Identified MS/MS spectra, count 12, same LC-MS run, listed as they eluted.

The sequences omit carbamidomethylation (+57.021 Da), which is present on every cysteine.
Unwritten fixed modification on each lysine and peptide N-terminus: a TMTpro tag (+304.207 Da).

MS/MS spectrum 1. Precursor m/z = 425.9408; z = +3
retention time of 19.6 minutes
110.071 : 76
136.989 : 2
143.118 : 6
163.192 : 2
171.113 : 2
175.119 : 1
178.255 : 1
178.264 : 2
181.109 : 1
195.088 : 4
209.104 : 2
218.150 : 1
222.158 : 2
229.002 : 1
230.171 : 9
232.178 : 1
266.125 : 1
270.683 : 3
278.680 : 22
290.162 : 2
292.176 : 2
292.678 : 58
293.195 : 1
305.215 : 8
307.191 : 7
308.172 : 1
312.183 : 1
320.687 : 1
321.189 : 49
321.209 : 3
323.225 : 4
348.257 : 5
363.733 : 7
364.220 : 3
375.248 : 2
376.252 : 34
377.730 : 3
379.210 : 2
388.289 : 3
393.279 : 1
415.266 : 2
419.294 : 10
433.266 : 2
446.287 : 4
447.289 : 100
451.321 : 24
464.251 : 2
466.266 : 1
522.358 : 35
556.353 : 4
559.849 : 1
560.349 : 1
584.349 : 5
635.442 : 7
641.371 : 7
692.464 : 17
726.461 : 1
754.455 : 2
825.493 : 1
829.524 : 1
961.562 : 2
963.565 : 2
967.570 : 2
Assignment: AAHGLAK (99%)
Mods: only the fixed ones
Protein: Protein unc-45 homolog B (Unc45b, Q8CGY6)
Species: Mus musculus
Measured neutral mass: 1274.801 Da
Residues the ladder does not order: none
Peak identities: 110.071 immonium H | 143.118 internal GL-CO | 171.113 internal GL | 181.109 internal AH-CO | 195.088 internal HG | 209.104 internal AH | 266.125 internal AHG | 292.678 b3++ | 305.215 cleaved tag | 308.172 internal HGL | 312.183 b4-H2O++ | 321.189 b4++ | 348.257 a1+ | 376.252 b1+ | 377.730 b5++ | 379.210 internal AHGL | 415.266 y5++ | 419.294 a2+ | 447.289 b2+ | 451.321 y1+ | 522.358 y2+ | 556.353 a3+ | 584.349 b3+ | 635.442 y3+ | 641.371 b4+ | 692.464 y4+ | 726.461 a5+ | 754.455 b5+ | 825.493 b6+ | 829.524 y5+

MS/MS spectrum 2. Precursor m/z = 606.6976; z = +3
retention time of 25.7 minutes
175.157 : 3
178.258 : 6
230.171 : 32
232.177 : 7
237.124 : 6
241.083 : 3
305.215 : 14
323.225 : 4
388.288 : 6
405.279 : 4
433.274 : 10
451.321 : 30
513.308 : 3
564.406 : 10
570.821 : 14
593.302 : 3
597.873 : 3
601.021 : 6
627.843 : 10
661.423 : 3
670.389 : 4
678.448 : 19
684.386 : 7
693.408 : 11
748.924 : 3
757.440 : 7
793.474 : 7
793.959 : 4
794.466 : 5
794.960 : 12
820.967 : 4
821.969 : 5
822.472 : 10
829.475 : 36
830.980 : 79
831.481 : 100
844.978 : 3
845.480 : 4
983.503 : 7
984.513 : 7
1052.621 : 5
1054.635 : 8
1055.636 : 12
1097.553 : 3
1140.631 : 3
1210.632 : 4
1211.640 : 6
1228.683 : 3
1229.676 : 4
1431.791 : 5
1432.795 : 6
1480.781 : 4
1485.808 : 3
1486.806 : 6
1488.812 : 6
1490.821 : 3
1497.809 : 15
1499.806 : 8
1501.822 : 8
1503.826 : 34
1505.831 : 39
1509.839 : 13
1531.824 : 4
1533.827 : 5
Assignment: QCKDNLK (99%)
Mods: only the fixed ones
Protein: Sarcolemmal membrane-associated protein (Slmap, Q3URD3)
Species: Mus musculus
Measured neutral mass: 1817.071 Da
Residues the ladder does not order: none
Peak identities: 305.215 cleaved tag | 405.279 a1+ | 433.274 b1+ | 451.321 y1+ | 513.308 b3++ | 564.406 y2+ | 570.821 b4++ | 593.302 b2+ | 601.021 p-NH3+++ | 627.843 b5++ | 661.423 y3-NH3+ | 678.448 y3+ | 684.386 b6++ | 693.408 y6++ | 793.474 y4+ | 1140.631 b4+

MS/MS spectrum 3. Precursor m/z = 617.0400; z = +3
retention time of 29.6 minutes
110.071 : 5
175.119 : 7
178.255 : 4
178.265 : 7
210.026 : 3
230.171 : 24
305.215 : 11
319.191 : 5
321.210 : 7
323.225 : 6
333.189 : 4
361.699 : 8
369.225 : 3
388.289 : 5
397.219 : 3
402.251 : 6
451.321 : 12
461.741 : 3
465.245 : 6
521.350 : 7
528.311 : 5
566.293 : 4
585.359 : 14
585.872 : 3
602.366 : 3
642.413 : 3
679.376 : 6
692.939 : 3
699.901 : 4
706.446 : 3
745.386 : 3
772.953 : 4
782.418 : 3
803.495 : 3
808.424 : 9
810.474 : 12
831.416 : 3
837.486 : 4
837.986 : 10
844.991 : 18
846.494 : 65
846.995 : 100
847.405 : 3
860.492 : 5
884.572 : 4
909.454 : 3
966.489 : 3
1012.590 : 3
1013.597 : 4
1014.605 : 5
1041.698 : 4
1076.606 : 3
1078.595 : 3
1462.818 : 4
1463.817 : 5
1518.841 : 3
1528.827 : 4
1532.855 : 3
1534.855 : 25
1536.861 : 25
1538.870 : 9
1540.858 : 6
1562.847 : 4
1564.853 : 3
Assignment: CTLEGTKK (90%)
Mods: only the fixed ones
Protein: SPARC (Sparc, P07214)
Species: Mus musculus
Measured neutral mass: 1848.098 Da
Residues the ladder does not order: G5-T6
Peak identities: 305.215 cleaved tag | 451.321 y1+ | 465.245 b1+ | 521.350 y4++ | 566.293 b2+ | 585.872 y5++ | 642.413 y6++ | 679.376 b3+ | 692.939 y7++ | 699.901 b7++ | 808.424 b4+ | 966.489 b6+ | 1041.698 y4+

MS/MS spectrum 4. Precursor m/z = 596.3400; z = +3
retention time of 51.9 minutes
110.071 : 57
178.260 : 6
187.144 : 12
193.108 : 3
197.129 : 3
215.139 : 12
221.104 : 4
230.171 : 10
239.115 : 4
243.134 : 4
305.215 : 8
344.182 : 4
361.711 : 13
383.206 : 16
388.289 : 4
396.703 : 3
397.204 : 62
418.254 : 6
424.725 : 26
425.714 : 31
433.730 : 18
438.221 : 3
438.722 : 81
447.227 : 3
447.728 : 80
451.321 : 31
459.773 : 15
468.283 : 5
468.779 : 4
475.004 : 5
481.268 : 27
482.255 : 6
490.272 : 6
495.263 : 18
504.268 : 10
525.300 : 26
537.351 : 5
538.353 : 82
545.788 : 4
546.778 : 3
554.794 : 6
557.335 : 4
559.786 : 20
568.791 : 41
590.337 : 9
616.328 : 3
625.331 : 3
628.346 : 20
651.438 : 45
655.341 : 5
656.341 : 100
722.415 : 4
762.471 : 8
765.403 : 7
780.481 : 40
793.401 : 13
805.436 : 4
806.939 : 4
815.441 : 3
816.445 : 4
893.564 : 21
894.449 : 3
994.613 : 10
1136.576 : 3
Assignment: YGMHTLEISK (99%)
Mods: only the fixed ones
Protein: Myomesin-1 (Myom1, Q62234)
Species: Mus musculus
Measured neutral mass: 1785.998 Da
Residues the ladder does not order: none
Peak identities: 110.071 immonium H | 187.144 internal TL-CO | 197.129 internal TL-H2O | 215.139 internal TL | 221.104 internal HT-H2O | 239.115 internal HT | 243.134 internal LE | 305.215 cleaved tag | 344.182 internal TLE | 397.204 b4++ | 438.722 b5-H2O++ | 447.728 b5++ | 451.321 y1+ | 468.283 b1+ | 495.263 b6-H2O++ | 504.268 b6++ | 525.300 b2+ | 538.353 y2+ | 557.335 y7-H2O++ | 559.786 b7-H2O++ | 568.791 b7++ | 590.337 p-H2O+++ | 616.328 b8-H2O++ | 625.331 b8++ | 628.346 a3+ | 651.438 y3+ | 656.341 b3+ | 762.471 y4-H2O+ | 765.403 a4+ | 780.481 y4+ | 793.401 b4+ | 893.564 y5+ | 894.449 b5+ | 994.613 y6+ | 1136.576 b7+

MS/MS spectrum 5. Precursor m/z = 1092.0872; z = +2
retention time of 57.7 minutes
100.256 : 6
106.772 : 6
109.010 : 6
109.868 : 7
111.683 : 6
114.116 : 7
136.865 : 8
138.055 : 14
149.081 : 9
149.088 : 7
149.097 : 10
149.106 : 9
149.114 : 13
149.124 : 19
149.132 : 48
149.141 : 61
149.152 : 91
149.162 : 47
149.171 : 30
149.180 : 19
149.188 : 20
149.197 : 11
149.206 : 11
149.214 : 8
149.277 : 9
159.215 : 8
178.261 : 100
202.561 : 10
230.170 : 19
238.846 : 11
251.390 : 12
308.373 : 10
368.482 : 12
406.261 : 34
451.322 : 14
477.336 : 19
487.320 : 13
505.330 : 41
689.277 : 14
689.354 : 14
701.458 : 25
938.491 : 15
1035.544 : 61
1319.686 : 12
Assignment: TVPVWSSSPPTCEK (90%)
Mods: only the fixed ones
Measured neutral mass: 2182.160 Da
Residues the ladder does not order: P3-V4, W5-S8, P10-E13
Peak identities: 406.261 b1+ | 451.322 y1+ | 477.336 a2+ | 487.320 b2-H2O+ | 505.330 b2+ | 701.458 b4+ | 938.491 y5+ | 1035.544 y6+

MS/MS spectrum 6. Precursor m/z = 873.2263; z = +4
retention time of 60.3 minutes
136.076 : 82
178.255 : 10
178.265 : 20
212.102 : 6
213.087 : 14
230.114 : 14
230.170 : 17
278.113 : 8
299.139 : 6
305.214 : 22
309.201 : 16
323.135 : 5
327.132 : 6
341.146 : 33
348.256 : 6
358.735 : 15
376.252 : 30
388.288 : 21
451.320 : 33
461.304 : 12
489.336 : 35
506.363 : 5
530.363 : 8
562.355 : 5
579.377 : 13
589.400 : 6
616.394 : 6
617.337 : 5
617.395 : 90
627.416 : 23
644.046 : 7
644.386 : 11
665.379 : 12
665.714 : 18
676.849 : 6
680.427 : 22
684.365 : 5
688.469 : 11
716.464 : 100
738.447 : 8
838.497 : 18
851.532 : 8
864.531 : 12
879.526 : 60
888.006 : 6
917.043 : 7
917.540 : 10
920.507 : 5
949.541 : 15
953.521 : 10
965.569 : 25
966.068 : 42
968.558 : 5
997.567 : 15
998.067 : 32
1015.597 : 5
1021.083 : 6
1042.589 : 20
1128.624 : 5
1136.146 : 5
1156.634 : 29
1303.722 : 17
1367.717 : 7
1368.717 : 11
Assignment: AIQVYYNPDQPPKPGM(ox)IDSATQK (99%)
Mods: oxidation on M16
Protein: Fibrinogen gamma chain (Fgg, Q8VCM7)
Species: Mus musculus
Measured neutral mass: 3488.876 Da
Residues the ladder does not order: P8-D9, P11-K13, P14-I17, S19-A20
Peak identities: 136.076 immonium Y | 212.102 internal NP | 213.087 internal PD | 230.114 internal TQ | 278.113 internal YN | 299.139 internal YY-CO | 305.214 cleaved tag | 327.132 internal YY | 341.146 internal PDQ | 348.256 a1+ | 376.252 b1+ | 451.320 y1+ | 489.336 b2+ | 530.363 internal PK | 562.355 y2-NH3+ | 579.377 y2+ | 589.400 a3+ | 617.395 b3+ | 627.416 internal PPK | 665.379 y13+++ | 665.714 y13+++ M+1 | 680.427 y3+ | 684.365 y10++ | 688.469 a4+ | 716.464 b4+ | 838.497 y5+ | 851.532 a5+ | 879.526 b5+ | 953.521 y6+ | 965.569 y13-CH4SO++ | 966.068 y13-CH4SO++ M+1 | 997.567 y13++ | 998.067 y13++ M+1 | 1042.589 b6+ | 1156.634 b7+ | 1303.722 y10-CH4SO+ | 1367.717 y10+ | 1368.717 b9+

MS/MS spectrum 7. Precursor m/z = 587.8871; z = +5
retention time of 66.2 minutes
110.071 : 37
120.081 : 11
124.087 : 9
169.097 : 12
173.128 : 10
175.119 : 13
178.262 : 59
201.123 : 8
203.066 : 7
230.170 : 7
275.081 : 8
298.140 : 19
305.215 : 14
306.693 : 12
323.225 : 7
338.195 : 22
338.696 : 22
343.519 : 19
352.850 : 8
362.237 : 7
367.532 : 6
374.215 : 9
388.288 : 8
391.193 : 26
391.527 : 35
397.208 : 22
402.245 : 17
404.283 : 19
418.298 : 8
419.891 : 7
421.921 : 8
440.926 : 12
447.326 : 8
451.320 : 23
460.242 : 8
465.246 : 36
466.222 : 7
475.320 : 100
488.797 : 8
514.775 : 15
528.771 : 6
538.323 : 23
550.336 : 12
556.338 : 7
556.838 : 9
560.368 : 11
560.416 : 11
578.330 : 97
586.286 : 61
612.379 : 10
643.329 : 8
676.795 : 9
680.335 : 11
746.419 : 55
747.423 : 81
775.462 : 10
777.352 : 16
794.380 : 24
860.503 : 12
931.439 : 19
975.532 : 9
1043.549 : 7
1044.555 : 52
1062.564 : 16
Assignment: GIHFCHDLVSLCNFHNYDNLR (99%)
Mods: only the fixed ones
Protein: Glutaminase kidney isoform, mitochondrial (Gls, D3Z7P3)
Species: Mus musculus
Measured neutral mass: 2934.399 Da
Residues the ladder does not order: F4-C5, L8-L11, C12-F14, Y17-D18, N19-L20
Peak identities: 110.071 immonium H | 120.081 immonium F | 175.119 y1+ | 305.215 cleaved tag | 306.693 b3++ | 352.850 b6+++ | 362.237 b1+ | 391.193 b7+++ | 391.527 b7+++ M+1 | 402.245 y3+ | 447.326 a2+ | 460.242 b5++ | 465.246 internal HDLV | 466.222 y7++ | 475.320 b2+ | 528.771 b6++ | 586.286 b7++ | 612.379 b3+ | 676.795 y10++ | 680.335 y5+ | 777.352 y6-NH3+ | 794.380 y6+ | 931.439 y7+

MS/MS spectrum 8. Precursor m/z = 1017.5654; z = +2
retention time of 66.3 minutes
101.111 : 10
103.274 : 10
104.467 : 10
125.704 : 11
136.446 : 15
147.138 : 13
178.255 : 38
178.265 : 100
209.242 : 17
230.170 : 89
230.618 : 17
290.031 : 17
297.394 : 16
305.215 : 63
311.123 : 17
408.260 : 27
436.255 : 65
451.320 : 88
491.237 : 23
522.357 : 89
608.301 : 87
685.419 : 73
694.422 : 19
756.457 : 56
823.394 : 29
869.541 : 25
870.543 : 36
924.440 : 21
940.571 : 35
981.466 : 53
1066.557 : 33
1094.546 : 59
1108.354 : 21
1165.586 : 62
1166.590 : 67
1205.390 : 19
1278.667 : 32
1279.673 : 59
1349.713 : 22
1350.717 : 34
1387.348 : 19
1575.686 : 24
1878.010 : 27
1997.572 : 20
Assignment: MGDTNTGLALAYAK (99%)
Mods: only the fixed ones
Protein: von Willebrand factor A domain-containing protein 1 (Vwa1, Q8R2Z5)
Species: Mus musculus
Measured neutral mass: 2033.116 Da
Residues the ladder does not order: G2-D3, T4-N5
Peak identities: 305.215 cleaved tag | 408.260 a1+ | 436.255 b1+ | 451.320 y1+ | 522.357 y2+ | 608.301 b3+ | 685.419 y3+ | 756.457 y4+ | 823.394 b5+ | 869.541 y5+ | 924.440 b6+ | 940.571 y6+ | 981.466 b7+ | 1066.557 a8+ | 1094.546 b8+ | 1165.586 b9+ | 1166.590 b9+ M+1 | 1278.667 b10+ | 1349.713 b11+ | 1350.717 b11+ M+1

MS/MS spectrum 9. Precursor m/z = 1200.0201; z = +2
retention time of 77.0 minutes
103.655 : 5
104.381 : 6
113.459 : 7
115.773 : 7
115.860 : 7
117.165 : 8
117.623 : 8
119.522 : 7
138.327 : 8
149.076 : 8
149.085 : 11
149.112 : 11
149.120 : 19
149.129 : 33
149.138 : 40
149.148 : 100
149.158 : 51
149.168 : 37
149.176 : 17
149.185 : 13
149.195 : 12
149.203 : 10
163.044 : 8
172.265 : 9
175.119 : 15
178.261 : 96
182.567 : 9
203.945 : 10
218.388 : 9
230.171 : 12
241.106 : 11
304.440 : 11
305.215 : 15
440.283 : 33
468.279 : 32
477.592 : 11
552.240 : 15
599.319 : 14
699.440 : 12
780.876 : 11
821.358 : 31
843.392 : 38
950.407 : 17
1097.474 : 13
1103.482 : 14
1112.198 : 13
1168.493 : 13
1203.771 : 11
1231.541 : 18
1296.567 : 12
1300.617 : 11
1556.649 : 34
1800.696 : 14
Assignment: YMEDMEQAFESCQAAER (99%)
Mods: only the fixed ones
Protein: Protein kinase C and casein kinase II substrate protein 3 (Pacsin3, Q99JB8)
Species: Mus musculus
Measured neutral mass: 2398.026 Da
Residues the ladder does not order: E3-D4, M5-E6, S11-E16
Peak identities: 175.119 y1+ | 305.215 cleaved tag | 440.283 a1+ | 468.279 b1+ | 599.319 b2+ | 821.358 y7+ | 843.392 b4+ | 950.407 y8+ | 1097.474 y9+ | 1103.482 b6+ | 1168.493 y10+ | 1231.541 b7+ | 1296.567 y11+ | 1556.649 y13+ | 1800.696 y15+

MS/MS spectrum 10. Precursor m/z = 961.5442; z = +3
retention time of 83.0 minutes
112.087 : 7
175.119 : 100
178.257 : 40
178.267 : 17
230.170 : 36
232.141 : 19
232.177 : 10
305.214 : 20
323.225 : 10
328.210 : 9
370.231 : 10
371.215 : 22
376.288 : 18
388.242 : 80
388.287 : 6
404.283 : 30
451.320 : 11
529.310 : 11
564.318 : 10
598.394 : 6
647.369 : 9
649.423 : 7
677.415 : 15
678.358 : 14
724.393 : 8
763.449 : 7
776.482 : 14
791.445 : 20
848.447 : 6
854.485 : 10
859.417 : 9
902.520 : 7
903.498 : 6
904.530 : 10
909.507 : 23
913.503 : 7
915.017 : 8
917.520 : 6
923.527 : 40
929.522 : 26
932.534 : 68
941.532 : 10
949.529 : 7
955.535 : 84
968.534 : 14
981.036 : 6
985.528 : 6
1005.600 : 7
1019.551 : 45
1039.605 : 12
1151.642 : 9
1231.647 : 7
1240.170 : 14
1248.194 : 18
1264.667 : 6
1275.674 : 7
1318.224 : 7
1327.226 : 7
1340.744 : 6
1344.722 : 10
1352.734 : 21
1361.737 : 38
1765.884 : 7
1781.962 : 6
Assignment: VCNLIDSGTKEGASILLDGRR (99%)
Mods: only the fixed ones
Protein: Methylmalonate-semialdehyde/malonate-semialdehyde dehydrogenase [acylating], mitochondrial (Aldh6a1, Q9EQ20)
Species: Mus musculus
Measured neutral mass: 2881.611 Da
Residues the ladder does not order: S7-T9, K10-E11, G12-D18, G19-R20
Peak identities: 112.087 immonium R-NH3 | 175.119 y1+ | 305.214 cleaved tag | 370.231 y3-H2O+ | 371.215 y3-NH3+ | 376.288 a1+ | 388.242 y3+ | 404.283 b1+ | 529.310 y10++ | 564.318 b2+ | 678.358 b3+ | 763.449 a4+ | 791.445 b4+ | 904.530 b5+ | 913.503 b11++ | 923.527 y15-H2O++ | 932.534 y15++ | 955.535 p-H2O+++ | 968.534 b13-H2O++ | 981.036 y16-H2O++ | 1019.551 b6+ | 1039.605 y10-H2O+ | 1151.642 y19-NH3++ | 1231.647 y20-NH3++ | 1240.170 y20++ | 1248.194 b18++ | 1264.667 b9+

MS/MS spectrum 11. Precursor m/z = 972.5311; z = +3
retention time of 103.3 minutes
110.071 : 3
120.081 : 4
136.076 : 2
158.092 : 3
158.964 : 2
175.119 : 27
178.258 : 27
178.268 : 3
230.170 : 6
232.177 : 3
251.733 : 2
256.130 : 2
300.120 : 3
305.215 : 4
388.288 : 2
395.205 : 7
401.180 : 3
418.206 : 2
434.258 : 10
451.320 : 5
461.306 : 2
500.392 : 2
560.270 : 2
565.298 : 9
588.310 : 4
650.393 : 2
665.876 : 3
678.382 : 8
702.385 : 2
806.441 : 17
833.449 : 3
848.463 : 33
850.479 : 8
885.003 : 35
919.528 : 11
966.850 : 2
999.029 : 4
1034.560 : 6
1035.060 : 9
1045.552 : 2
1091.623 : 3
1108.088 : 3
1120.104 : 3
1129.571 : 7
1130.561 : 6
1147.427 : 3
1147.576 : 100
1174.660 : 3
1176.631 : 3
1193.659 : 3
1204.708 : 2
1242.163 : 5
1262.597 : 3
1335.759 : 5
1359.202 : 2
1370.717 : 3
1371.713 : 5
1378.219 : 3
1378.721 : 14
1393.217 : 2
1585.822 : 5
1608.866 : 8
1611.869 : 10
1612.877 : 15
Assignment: EMIQLPGTRPILDPSDFLGLQDR (99%)
Mods: only the fixed ones
Protein: NADPH:adrenodoxin oxidoreductase, mitochondrial (Fdxr, Q61578)
Species: Mus musculus
Measured neutral mass: 2914.571 Da
Residues the ladder does not order: P6-R9, P10-L12, P14-D16, G19-L20, Q21-D22
Peak identities: 120.081 immonium F | 158.092 y1-NH3+ | 175.119 y1+ | 256.130 internal PGT | 300.120 internal DPS | 305.215 cleaved tag | 401.180 y3-NH3+ | 418.206 y3+ | 434.258 b1+ | 560.270 internal PSDFL | 565.298 b2+ | 588.310 y5+ | 650.393 a3+ | 665.876 b9++ | 678.382 b3+ | 806.441 b4+ | 848.463 y7+ | 885.003 b13++ | 919.528 b5+ | 966.850 p-NH3+++ | 999.029 y18++ | 1034.560 b16++ | 1035.060 b16++ M+1 | 1108.088 b17++ | 1129.571 y10-H2O+ | 1147.576 y10+ | 1262.597 y11+ | 1585.822 y14+

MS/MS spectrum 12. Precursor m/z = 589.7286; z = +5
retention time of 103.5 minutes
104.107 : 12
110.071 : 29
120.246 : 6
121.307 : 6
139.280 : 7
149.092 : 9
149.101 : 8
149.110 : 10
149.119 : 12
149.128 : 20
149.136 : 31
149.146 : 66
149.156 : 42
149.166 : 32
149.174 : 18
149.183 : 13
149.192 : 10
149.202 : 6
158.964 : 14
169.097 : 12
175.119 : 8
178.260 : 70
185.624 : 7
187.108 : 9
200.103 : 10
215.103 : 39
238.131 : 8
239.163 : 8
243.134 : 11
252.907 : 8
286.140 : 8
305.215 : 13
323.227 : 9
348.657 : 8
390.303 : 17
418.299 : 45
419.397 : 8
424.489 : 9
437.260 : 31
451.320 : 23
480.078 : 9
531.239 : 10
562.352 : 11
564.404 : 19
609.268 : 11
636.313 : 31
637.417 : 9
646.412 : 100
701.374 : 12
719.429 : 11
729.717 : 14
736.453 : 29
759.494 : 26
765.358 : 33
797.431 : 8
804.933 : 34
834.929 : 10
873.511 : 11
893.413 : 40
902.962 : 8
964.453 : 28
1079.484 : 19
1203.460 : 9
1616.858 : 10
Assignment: ILDILEYIHEHEYVHGDIK (90%)
Mods: only the fixed ones
Protein: Serine/threonine-protein kinase VRK1 (Vrk1, Q80X41)
Species: Mus musculus
Measured neutral mass: 2943.607 Da
Residues the ladder does not order: L2-D3, L5-E10, H11-V14, G16-D17
Peak identities: 110.071 immonium H | 286.140 internal GDI | 305.215 cleaved tag | 390.303 a1+ | 418.299 b1+ | 437.260 y5++ | 451.320 y1+ | 564.404 y2+ | 646.412 b3+ | 701.374 y9++ | 719.429 y4-NH3+ | 736.453 y4+ | 759.494 b4+ | 873.511 y5+

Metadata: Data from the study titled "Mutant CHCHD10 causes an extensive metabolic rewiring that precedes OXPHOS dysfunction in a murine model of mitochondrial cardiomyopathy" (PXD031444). Sample: Mus musculus. Protease for the digest: trypsin. Tandem mass spectra were obtained on Orbitrap Fusion Lumos by means of HCD fragmentation.